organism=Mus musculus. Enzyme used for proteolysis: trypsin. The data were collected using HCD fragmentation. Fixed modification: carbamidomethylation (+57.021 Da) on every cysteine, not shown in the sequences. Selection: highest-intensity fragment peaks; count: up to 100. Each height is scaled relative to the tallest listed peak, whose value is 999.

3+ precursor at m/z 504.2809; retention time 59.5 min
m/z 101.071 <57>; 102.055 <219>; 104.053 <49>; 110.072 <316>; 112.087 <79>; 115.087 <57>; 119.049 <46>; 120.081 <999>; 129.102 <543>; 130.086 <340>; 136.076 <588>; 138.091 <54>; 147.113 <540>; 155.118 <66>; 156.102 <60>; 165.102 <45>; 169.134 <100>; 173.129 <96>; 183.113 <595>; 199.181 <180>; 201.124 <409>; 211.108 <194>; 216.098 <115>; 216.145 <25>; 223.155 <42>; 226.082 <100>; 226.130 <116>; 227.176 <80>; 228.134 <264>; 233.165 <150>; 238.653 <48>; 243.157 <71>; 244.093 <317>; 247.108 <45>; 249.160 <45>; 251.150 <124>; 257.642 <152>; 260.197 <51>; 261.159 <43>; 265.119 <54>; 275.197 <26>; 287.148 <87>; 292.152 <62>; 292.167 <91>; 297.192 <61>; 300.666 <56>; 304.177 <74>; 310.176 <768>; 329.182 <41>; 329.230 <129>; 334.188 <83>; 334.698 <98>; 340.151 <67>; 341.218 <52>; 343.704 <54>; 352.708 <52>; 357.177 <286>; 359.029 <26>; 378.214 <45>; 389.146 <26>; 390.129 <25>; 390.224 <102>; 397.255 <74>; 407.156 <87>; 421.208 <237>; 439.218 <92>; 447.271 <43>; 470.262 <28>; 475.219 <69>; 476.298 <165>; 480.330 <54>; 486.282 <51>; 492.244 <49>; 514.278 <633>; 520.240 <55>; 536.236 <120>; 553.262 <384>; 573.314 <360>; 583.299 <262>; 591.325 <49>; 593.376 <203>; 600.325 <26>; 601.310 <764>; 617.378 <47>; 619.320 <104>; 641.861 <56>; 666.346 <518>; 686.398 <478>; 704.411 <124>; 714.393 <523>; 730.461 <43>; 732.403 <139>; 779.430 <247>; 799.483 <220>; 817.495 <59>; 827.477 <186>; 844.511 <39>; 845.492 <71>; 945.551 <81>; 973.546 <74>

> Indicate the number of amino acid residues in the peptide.
It contains 12 residues.

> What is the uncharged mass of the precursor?
1509.821 Da [(m/z − 1.00728) × 3].

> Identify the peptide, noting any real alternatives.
{"EVFRSIILNEYK": "firm"}

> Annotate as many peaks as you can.
ion	m/z
a1	102.055
imm R-NH3	112.087
imm F	120.081
y1-H2O	129.102
y1-NH3	130.086
imm Y	136.076
y1	147.113
II-CO internal	199.181
a2	201.124
b2-H2O	211.108
NE-CO internal	216.098
NE-H2O internal	226.082
II internal	227.176
LN internal	228.134
NE internal	244.093
b4-H2O(2+)	257.642
y2-H2O	292.167
FR internal	304.177
y2	310.176
ILN internal	341.218
LNE internal	357.177
NEY-H2O internal	389.146
NEY internal	407.156
y3-H2O	421.208
y3	439.218
ILNE internal	470.262
b4-H2O	514.278
LNEY internal	520.240
y4-NH3	536.236
y4	553.262
a5	591.325
b5-H2O	601.310
b5	619.320
y10(2+)	641.861
y5	666.346
a6	704.411
b6-H2O	714.393
b6	732.403
y6	779.430
a7	817.495
b7-H2O	827.477
b7	845.492

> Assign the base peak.
mz=120.081; ion=imm F; description=the immonium ion of phenylalanine

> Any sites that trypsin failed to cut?
Missed cleavages: 1; C-terminal to R4.